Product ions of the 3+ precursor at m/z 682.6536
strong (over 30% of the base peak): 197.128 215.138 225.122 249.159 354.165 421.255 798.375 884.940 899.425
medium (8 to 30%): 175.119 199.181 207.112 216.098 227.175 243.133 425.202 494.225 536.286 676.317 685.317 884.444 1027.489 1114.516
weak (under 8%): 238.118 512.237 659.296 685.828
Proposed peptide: EIEASFPSASQTDFDFVR
Confidence in the match: 99%
Lower-ranked matches: none
Modifications: none; Molecular formula: C91H132N22O32; Calculated mass: 2044.9378 Da; Precursor mass error: +0.6 ppm; Matched intensity: 70%; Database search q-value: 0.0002; From protein: 2-isopropylmalate synthase (leuA, Q88P28); Position in protein: 70-87; Taxon: Pseudomonas putida; Stretches of unproven order: E1-I2, E3-F6, P7-A9, D13-F14, F16-V17
Marked peaks: 899.43 is y7, 215.14 is a2, 798.38 is y6, 354.17 is b3-H2O, 225.12 is b2-H2O, 421.26 is y3, 1114.52 is y9, 175.12 is y1, 676.32 is y12-H2O^2+, 685.32 is y12^2+, 243.13 is b2, 216.10 is SQ internal, 536.29 is y4, 1027.49 is y8, 425.20 is b4-H2O, 512.24 is b5-H2O, 659.30 is b6-H2O

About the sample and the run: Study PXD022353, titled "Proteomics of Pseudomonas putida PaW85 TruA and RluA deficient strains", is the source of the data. The specimen is from Pseudomonas putida KT2440. The sample was digested using trypsin. Measured on LTQ Orbitrap XL.